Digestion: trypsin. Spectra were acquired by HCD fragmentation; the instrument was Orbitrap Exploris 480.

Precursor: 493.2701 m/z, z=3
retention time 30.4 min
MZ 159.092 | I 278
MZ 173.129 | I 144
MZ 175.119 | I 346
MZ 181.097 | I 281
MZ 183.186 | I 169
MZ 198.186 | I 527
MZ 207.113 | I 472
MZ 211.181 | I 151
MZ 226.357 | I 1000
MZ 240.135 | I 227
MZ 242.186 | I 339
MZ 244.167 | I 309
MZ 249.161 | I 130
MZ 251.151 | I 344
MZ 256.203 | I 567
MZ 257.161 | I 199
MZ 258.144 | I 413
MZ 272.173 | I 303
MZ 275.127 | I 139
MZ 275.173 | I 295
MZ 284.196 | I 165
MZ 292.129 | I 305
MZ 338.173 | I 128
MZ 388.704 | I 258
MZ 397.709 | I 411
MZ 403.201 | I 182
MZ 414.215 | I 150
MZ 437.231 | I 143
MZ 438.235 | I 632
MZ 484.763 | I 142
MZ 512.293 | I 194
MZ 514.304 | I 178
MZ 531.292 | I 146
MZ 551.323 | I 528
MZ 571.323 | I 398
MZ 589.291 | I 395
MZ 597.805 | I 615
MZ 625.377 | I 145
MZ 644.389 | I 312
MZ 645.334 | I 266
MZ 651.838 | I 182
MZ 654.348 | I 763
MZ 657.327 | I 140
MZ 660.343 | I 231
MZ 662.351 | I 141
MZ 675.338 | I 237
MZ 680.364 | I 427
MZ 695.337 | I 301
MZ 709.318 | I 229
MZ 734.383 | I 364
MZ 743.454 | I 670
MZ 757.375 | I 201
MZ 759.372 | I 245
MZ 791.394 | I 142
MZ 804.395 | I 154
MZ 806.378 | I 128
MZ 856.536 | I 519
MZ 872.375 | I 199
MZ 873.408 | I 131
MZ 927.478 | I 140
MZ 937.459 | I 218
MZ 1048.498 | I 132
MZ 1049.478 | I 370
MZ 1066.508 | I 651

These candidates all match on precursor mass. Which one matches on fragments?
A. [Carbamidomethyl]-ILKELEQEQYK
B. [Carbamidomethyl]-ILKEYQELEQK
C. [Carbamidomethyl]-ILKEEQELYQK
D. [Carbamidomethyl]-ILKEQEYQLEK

Answer: C

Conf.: highly likely
Labelled peaks: 275.173 is y(2) | 438.235 is y(3) | 551.323 is y(4) | 680.364 is y(5) | 937.459 is y(7) | 1066.508 is y(8) | 597.805 is y(9)++ | 654.348 is y(10)++ | 284.196 is b(2) | 927.478 is b(7) | 257.161 is y(2)-H2O | 258.144 is y(2)-NH3 | 662.351 is y(5)-H2O | 791.394 is y(6)-NH3 | 1048.498 is y(8)-H2O | 1049.478 is y(8)-NH3 | 589.291 is y(9)-NH3++ | 256.203 is a(2)